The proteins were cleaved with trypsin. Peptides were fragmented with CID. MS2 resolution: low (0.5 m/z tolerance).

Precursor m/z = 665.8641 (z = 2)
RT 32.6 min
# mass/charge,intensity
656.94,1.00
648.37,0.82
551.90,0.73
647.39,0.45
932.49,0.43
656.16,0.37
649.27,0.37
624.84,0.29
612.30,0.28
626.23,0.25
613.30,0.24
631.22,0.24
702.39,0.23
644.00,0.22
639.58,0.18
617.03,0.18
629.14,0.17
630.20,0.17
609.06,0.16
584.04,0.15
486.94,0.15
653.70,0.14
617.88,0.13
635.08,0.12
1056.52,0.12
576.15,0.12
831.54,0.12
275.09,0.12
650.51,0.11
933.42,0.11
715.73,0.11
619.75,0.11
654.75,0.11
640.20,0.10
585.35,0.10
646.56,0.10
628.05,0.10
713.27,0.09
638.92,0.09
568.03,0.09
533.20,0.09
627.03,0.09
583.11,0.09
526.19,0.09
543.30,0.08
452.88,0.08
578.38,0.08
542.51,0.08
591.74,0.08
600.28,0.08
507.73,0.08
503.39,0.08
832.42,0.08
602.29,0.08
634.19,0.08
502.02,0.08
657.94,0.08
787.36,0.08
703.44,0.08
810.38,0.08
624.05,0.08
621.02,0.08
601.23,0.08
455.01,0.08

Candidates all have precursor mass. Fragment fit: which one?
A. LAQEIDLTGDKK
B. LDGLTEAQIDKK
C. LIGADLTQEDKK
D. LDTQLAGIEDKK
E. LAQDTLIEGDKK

Chosen: B (LDGLTEAQIDKK). Series b and y, matched ions: 3 for A, 10 for B, 5 for C, 4 for D and 4 for E.

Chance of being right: 0.99
Interpreted peaks: {"y2": 275.09, "y4": 503.39, "y10 2+": 551.90, "y5": 631.22, "parent-H2O 2+": 656.94, "y6": 702.39, "y6 M+1": 703.44, "b8-H2O": 810.38, "y7": 831.54, "y7 M+1": 832.42, "y8": 932.49, "y8 M+1": 933.42, "b10": 1056.52}